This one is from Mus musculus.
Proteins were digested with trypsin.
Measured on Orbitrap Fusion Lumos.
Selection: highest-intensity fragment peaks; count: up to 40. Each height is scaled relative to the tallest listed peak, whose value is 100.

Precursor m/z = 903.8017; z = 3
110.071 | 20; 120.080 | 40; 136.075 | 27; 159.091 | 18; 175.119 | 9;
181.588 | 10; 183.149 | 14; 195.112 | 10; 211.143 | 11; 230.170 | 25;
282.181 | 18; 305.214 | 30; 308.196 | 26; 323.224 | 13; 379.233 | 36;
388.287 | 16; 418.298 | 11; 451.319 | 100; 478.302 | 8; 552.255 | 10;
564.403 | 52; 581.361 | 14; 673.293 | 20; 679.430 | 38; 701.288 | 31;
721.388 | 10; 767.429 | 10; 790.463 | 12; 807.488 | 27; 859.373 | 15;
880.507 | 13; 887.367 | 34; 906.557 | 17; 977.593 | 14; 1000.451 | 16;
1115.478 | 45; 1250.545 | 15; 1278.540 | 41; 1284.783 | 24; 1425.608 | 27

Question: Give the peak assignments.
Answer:
mz,ion
451.319,y1
564.403,y2
1115.478,b9
1278.540,b10
120.080,Imm-F
679.430,y3
379.233,int(PPLA)
887.367,b7
701.288,b6
305.214,cleaved tag
136.075,Imm-Y
1425.608,b11
807.488,y4
308.196,int(PPL)
1284.783,y9
110.071,Imm-H
673.293,a6
159.091,Imm-W
282.181,int(PLA)
906.557,y5
1000.451,b8
1250.545,a10
859.373,a7
977.593,y6
183.149,int(PL-CO)
790.463,y4-NH3
211.143,int(PL)
552.255,int(HWLD)
195.112,int(PP)
478.302,int(PPLAV)

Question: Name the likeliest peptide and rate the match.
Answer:
- FSEAEHWLDYFPPLAVQDLK[TMTpro] (confidence 0.99)